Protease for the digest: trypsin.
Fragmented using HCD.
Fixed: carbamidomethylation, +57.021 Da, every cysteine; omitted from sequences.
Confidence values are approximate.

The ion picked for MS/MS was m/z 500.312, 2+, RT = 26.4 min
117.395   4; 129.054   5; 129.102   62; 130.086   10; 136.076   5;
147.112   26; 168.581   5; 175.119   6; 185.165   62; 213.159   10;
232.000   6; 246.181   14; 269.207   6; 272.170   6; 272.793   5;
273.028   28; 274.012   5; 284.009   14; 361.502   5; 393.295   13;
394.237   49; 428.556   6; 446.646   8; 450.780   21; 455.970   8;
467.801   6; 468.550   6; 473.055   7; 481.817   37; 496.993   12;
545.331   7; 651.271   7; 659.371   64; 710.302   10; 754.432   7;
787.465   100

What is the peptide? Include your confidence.
* VIKNVAEVK [high]

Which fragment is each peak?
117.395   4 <?>; 129.054   5 <?>; 129.102   62 <y1-H2O>; 130.086   10 <y1-NH3>; 136.076   5 <?>;
147.112   26 <y1>; 168.581   5 <?>; 175.119   6 <?>; 185.165   62 <a2>; 213.159   10 <b2>;
232.000   6 <?>; 246.181   14 <y2>; 269.207   6 <?>; 272.170   6 <?>; 272.793   5 <?>;
273.028   28 <?>; 274.012   5 <?>; 284.009   14 <?>; 361.502   5 <?>; 393.295   13 <?>;
394.237   49 <y7++>; 428.556   6 <?>; 446.646   8 <?>; 450.780   21 <y8++>; 455.970   8 <?>;
467.801   6 <?>; 468.550   6 <?>; 473.055   7 <?>; 481.817   37 <?>; 496.993   12 <?>;
545.331   7 <y5>; 651.271   7 <?>; 659.371   64 <y6>; 710.302   10 <?>; 754.432   7 <?>;
787.465   100 <y7>